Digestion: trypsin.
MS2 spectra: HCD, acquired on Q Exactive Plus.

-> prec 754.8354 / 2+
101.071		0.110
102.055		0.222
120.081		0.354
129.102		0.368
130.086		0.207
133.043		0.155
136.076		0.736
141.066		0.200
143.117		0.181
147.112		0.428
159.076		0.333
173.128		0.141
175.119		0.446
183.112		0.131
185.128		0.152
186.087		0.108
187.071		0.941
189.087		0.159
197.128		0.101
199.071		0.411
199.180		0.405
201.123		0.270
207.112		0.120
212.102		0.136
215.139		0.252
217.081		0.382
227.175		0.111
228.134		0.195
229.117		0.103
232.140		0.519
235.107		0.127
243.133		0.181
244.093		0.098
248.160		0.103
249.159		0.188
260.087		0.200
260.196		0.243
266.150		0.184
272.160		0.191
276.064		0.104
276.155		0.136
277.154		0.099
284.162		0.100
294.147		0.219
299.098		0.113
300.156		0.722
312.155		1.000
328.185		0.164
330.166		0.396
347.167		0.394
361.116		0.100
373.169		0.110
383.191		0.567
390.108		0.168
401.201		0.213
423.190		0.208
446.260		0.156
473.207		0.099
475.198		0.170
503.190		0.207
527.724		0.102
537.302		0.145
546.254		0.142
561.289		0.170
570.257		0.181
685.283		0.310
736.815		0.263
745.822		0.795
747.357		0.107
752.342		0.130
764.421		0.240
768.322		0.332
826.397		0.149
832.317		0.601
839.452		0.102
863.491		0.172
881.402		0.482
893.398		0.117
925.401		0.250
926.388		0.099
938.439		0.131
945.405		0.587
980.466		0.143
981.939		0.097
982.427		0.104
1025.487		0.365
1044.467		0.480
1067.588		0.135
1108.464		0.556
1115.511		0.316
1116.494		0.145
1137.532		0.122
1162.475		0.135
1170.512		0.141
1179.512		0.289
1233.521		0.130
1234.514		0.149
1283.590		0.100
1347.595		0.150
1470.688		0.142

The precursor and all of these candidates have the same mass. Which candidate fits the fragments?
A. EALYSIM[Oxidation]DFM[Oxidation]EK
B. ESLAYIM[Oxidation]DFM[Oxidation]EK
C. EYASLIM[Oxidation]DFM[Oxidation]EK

B, i.e. ESLAYIM[Oxidation]DFM[Oxidation]EK. Counting the matched b and y ions gives 9 for A, 14 for B and 9 for C.

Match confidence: confident
Interpreted peaks:
m/z 312.155: b3-H2O+
m/z 745.822: prec-H2O++
m/z 136.076: immonium Y
m/z 832.317: y6+
m/z 945.405: y7+
m/z 383.191: b4-H2O+
m/z 1108.464: y8+
m/z 881.402: y7-CH4SO+
m/z 1044.467: y8-CH4SO+
m/z 147.112: y1+
m/z 199.071: b2-H2O+
m/z 330.166: b3+
m/z 217.081: b2+
m/z 129.102: y1-H2O+
m/z 120.081: immonium F
m/z 768.322: y6-CH4SO+
m/z 1115.511: y9-CH4SO+
m/z 685.283: y5+
m/z 1179.512: y9+
m/z 102.055: a1+
m/z 401.201: b4+
m/z 423.190: y3+
m/z 130.086: y1-NH3+
m/z 272.160: int. SLA
m/z 570.257: y4+
m/z 189.087: a2+
m/z 1234.514: b10+ isotope
m/z 546.254: b5-H2O+
m/z 276.155: y2+
m/z 1162.475: y9-NH3+
m/z 1233.521: b10+
m/z 473.207: y7++